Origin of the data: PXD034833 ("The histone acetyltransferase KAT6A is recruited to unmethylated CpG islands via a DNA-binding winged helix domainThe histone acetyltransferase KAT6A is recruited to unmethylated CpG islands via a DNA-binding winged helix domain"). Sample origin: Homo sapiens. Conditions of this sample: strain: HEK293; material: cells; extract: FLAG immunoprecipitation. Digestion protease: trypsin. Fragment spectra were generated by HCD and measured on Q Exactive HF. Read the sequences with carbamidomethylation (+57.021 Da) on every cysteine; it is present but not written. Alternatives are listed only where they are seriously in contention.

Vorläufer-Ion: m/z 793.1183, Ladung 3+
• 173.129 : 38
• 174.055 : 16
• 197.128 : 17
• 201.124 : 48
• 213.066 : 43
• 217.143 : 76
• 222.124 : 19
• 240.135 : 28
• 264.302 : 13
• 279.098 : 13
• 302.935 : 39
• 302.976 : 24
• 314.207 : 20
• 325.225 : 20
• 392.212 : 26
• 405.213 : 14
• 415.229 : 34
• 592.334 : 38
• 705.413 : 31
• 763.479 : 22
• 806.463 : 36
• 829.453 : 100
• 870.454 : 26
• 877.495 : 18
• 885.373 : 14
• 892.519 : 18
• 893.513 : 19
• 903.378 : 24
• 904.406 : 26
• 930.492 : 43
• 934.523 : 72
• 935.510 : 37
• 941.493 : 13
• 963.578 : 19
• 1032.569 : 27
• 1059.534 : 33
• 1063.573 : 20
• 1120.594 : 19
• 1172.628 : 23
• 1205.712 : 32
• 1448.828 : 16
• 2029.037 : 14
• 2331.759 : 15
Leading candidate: SLLPVKPVEIEIETPEQAKTR (90%)
Modifications: none
Molecular formula: C106H181N27O34
Theoretical neutral mass: 2376.3264 Da
Matched intensity: 44%
Backbone bonds with an ion: 9 of 20
From protein: DNA repair protein complementing XP-C cells (XPC, Q01831)
Location: 156-176
Observed mass: 2376.333 Da
Order taken from the database: S1-L2, P4-V5, P7-E9, I10-E11, P15-R21
Peak assignments:
829.453  y(7)+
934.523  y(16)++
201.124  b(2)+
930.492  y(8)+
173.129  a(2)+
415.229  y(7)++
1059.534  y(9)+
1205.712  b(11)+
1032.569  y(18)++
870.454  y(15)++
1172.628  y(10)+
314.207  b(3)+
325.225  int PVK
963.578  b(9)+
197.128  int PV